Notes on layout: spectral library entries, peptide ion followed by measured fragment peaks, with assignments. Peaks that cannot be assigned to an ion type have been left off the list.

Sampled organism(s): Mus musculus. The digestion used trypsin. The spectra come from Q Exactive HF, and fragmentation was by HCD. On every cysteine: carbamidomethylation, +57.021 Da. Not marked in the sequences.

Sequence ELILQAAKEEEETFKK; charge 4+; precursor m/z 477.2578
	(120.081 299) = imm. F
	(129.102 1000) = y1-H2O
	(130.086 201) = y1-NH3
	(147.112 337) = y1
	(215.139 461) = a2
	(225.123 169) = b2-H2O
	(243.132 138) = b2
	(275.206 130) = y2
	(422.274 77) = y3
	(523.324 151) = y4
	(584.297 100) = y9^2
	(619.816 83) = y10^2
	(652.366 78) = y5
	(655.331 237) = y11^2
	(710.357 112) = y12-H2O^2
	(710.852 270) = y12-NH3^2
	(775.905 80) = y13^2
	(781.405 78) = y6
	(910.447 75) = y7
	(1039.495 166) = y8
Estimated confidence: very strong

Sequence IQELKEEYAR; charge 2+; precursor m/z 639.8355
	(136.075 429) = imm. Y
	(175.119 445) = y1
	(225.122 209) = b2-NH3
	(240.132 136) = KE-H2O internal
	(242.149 491) = b2
	(258.108 186) = QE internal
	(258.144 391) = KE internal
	(371.190 372) = b3
	(409.217 200) = y3
	(538.262 294) = y4
	(574.289 318) = y9-H2O^2
	(574.783 490) = y9-NH3^2
	(583.294 144) = y9^2
	(667.302 569) = y5
	(795.396 632) = y6
	(908.480 504) = y7
	(1037.522 1000) = y8
Estimated confidence: very strong